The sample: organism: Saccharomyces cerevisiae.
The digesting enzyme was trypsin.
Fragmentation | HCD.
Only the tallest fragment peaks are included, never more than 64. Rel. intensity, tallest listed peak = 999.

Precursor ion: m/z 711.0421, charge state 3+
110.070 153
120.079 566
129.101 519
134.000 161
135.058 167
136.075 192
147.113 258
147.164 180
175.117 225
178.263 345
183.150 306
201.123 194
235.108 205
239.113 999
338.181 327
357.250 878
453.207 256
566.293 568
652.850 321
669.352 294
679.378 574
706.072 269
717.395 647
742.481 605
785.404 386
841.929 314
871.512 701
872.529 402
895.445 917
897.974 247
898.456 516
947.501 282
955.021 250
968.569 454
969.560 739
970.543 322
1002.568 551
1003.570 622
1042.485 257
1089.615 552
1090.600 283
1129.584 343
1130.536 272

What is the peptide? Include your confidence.
THVDILTDFSMEGTVKPLK
Confidence: 0.99

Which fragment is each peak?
{"b2+": 239.113, "b8+": 895.445, "y3+": 357.250, "y8+": 871.512, "y9+ 13C": 1003.570, "y7+": 742.481, "b6+": 679.378, "b5+": 566.293, "imm F": 120.079, "y10+": 1089.615, "y9+": 1002.568, "y1-H2O+": 129.101, "b3+": 338.181, "y1+": 147.113, "b4+": 453.207, "int. FS": 235.108, "int. TV": 201.123, "imm H": 110.070}